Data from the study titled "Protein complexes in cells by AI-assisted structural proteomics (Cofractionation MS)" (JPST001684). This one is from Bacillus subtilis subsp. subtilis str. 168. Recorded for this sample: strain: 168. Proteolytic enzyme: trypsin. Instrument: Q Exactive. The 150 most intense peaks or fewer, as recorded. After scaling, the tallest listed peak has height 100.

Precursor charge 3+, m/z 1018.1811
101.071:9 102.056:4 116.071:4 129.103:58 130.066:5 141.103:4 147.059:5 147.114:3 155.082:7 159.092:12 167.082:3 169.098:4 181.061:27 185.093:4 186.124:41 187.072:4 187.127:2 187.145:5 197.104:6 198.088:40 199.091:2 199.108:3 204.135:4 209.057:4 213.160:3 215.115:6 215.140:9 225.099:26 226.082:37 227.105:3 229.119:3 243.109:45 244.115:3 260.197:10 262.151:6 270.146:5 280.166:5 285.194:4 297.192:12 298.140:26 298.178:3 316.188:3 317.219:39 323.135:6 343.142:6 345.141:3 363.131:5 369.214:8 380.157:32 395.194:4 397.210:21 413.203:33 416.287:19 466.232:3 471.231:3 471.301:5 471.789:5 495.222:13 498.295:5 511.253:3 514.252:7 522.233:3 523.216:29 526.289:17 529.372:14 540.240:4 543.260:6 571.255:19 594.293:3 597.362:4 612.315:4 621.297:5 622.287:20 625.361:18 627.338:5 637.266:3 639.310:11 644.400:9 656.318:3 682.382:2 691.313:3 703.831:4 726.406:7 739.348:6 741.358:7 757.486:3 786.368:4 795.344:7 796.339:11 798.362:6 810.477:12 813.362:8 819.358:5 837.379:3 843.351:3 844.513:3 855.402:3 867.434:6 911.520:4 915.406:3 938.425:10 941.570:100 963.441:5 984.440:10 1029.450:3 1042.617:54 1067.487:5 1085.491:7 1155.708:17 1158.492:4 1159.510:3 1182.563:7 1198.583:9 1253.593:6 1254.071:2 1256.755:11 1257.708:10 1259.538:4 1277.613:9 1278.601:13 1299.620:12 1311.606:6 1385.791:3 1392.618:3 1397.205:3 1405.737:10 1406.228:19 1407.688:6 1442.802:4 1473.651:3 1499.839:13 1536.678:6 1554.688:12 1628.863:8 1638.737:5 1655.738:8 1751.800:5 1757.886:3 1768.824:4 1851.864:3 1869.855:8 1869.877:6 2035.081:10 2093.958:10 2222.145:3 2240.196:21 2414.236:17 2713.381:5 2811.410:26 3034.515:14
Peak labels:
260.197,y2 +KI
317.219,y3 +G
416.287,y4 +V
529.372,y5 +L
644.400,y6 +D
757.486,y7 +L
844.513,y8 +S
941.570,y9 +P
1042.617,y10 +T
1155.708,y11 +L
1256.755,y12 +T
1385.791,y13 +E
1442.802,y14 +G
1499.839,y15 +G
1628.863,y16 +E
2240.196,y21
2414.236,y22 +C[+71.0371]
2713.381,y25 +GE[+14.0157]V
1405.737,y26^2+ +P
243.109,b2 +QN
540.240,b5 +PGE[+14.0157]
639.310,b6 +V
813.362,b7 +C[+71.0371]
225.099,b2-H2O
226.082,b2-NH3
323.135,b3-NH3
380.157,b4-NH3
522.233,b5-H2O
523.216,b5-NH3
621.297,b6-H2O
622.287,b6-NH3
795.344,b7-H2O
796.339,b7-NH3
963.441,b9-H2O
1277.613,b11-H2O
1278.601,b11-NH3
703.831,b12-H2O^2+
1536.678,b13-NH3
2093.958,b19-H2O
1253.593,b23-H2O^2+
1254.071,b23-NH3^2+
101.071,a1
215.115,a2
141.103,int. PA-CO
155.082,int. PG
167.082,int. PS-H2O
169.098,int. PA
185.093,int. PS
186.124,int. GK
187.072,int. EG
187.145,int. TL-CO
199.108,int. TP
213.160,int. LV
215.140,int. TL
229.119,int. LD
280.166,int. PSL-H2O
285.194,int. VGK
297.192,int. PAK
298.140,int. PGE[+14.0157]
298.178,int. PSL
316.188,int. TLT
343.142,int. C[+71.0371]PA
345.141,int. GGET
397.210,int. PGE[+14.0157]V
413.203,int. PSLD
526.289,int. PSLDL
571.255,int. PGE[+14.0157]VC[+71.0371]
612.315,int. PAKWE
625.361,int. PSLDLV
741.358,int. PAKWEE
102.056,Imm-E
159.092,Imm-W
187.127,int. GK iso1
244.115,b2 iso1
1406.228,y26^2+ iso1
Rank 1: QNPGE[+14.0157]VC[+71.0371]PAKWEEGGETLTPSLDLVGKI
Assignment confidence: low, 40%